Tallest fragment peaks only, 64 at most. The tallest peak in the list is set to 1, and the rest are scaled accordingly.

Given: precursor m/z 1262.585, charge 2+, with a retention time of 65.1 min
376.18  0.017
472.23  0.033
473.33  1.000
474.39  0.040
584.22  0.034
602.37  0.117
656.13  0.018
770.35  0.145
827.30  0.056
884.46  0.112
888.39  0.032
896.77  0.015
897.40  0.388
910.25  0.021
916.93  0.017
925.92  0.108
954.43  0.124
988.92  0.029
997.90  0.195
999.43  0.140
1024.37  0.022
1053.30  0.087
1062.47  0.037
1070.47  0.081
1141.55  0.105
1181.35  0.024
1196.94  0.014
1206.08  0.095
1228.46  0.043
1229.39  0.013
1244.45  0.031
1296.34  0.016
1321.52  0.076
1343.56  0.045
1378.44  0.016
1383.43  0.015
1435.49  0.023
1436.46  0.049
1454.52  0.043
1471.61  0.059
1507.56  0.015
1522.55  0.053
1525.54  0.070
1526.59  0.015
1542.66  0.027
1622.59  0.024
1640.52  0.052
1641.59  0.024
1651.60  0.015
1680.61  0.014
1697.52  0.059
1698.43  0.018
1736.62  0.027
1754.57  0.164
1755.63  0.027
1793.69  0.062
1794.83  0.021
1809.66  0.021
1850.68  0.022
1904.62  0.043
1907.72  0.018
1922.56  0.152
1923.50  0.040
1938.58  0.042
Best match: (ac)-AESAESGGPPGAQDSAADGGPAEPK(tmt)
Conf.: 99%
Modifications: acetylation on the N-terminus and a TMT 6/10/11-plex tag on K25
Theoretical neutral mass: 2523.1564 Da
Explained intensity: 91%
Bond coverage: 18 of 24
Organism: Mus musculus
Stretches of unproven order: E2-A4, S6-G7, P9-G11, P21-A22
Ion assignments:
y2	473.33
y17++	897.40
y20++	997.90
b20	1754.57
b22	1922.56
y5	770.35
y8	999.43
y19++ or a11	954.43
y3	602.37
y7	884.46
y18++	925.92
y10	1141.55
y24++	1206.08
b12	1053.30
y9	1070.47
b17	1525.54
y17	1793.69
y13	1471.61
b19	1697.52
y6	827.30
b18	1640.52
b16-H2O	1436.46
y12	1343.56
b16	1454.52
y11	1228.46
b22-H2O	1904.62
b22 isotope	1923.50
y2 isotope	474.39
y21++	1062.47
y3-H2O	584.22
y17-H2O++	888.39
y20-H2O++	988.92
b20-H2O	1736.62
y14	1542.66
b20 isotope	1755.63
b18 isotope	1641.59
b18-H2O	1622.59
b13	1181.35
y18	1850.68
y17 isotope	1794.83
b7-H2O	656.13
b19 isotope	1698.43
y1	376.18
b14	1296.34
b17-H2O	1507.56
b17 isotope	1526.59
b15	1383.43
b19-NH3	1680.61
y11 isotope	1229.39

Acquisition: This sample is of Mus musculus origin. Proteins were subjected to digestion with trypsin. Fragmentation mode: CID. MS2 resolution: low (0.5 m/z tolerance).